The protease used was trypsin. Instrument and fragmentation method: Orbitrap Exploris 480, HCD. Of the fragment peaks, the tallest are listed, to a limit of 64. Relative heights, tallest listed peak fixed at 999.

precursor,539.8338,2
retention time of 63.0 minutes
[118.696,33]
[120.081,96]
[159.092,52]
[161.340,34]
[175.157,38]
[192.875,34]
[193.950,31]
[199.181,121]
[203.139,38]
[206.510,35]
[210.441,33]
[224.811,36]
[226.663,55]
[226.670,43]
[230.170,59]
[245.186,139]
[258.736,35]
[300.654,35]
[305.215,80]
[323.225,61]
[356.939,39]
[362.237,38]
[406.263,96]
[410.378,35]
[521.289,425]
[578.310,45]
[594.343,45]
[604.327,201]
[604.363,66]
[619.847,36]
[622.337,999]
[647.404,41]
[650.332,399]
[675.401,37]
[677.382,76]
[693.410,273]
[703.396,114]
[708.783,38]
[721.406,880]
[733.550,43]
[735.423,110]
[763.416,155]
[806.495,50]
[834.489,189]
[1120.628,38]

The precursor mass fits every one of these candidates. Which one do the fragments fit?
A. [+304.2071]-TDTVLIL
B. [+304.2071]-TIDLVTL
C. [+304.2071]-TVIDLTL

A fits best.

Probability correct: 0.95
Fragment annotation:
b3: 622.337
b4: 721.406
b2: 521.289
a4: 693.410
b3-H2O: 604.327
b5: 834.489
y2: 245.186
b4-H2O: 703.396
b1: 406.263
tag ion: 305.215
a5: 806.495
a3: 594.343